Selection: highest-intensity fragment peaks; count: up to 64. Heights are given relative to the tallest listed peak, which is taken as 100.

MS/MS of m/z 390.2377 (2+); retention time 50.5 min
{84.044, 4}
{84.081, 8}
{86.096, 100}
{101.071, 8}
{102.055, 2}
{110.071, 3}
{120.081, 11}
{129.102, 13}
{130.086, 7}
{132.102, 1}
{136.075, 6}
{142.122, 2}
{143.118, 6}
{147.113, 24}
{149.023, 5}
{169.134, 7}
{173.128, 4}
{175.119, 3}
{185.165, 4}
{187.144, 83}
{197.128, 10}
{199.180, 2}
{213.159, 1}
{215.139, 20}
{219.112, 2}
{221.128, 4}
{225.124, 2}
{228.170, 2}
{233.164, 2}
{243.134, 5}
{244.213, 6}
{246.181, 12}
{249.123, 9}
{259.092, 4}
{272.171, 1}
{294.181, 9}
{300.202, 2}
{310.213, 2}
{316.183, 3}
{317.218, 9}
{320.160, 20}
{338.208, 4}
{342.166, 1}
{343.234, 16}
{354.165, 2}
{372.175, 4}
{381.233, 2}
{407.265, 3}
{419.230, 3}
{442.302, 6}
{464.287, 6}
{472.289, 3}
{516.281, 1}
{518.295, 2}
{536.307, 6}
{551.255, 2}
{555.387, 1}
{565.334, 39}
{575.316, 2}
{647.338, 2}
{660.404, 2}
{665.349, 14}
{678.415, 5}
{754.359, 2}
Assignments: 147.113 = y1 +K, 246.181 = y2 +V, 317.218 = y3 +A, 464.287 = y4 +F, 565.334 = y5 +T, 678.415 = y6 +L, 215.139 = b2 +TL, 316.183 = b3 +T, 129.102 = y1-H2O, 130.086 = y1-NH3, 228.170 = y2-H2O, 660.404 = y6-H2O, 197.128 = b2-H2O, 516.281 = b5-H2O, 187.144 = a2, 381.233 = precursor-H2O(2+), 219.112 = int FA, 221.128 = int TF-CO, 249.123 = int TF, 320.160 = int TFA, 419.230 = int TFAV, 84.081 = imm. K-NH3, 86.096 = imm. L/I, 120.081 = imm. F
ID: TLTFAVK
Est. probability: 0.99
Modified residues: none | Formula: C37H62N8O10 | Precursor mass error: +2.5 ppm | Share of listed intensity explained: 71% | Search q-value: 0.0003 | Source protein: methionine--tRNA ligase (EHI_079860, C4M2K7) | Protein positions: 406-412 | Protein's organism: Entamoeba histolytica

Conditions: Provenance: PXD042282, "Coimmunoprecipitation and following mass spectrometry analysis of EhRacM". The specimen is from Entamoeba histolytica HM-1:IMSS. Sample conditions: strain: HM-1:IMSS; material: trophozoites; genotype: HA-EhRacM overexpression; treatment: DSP crosslinking; medium: BIS medium; extract: anti-HA co-immunoprecipitation eluate. The peptides come from proteins digested with trypsin. The instrument used was Orbitrap Fusion Lumos.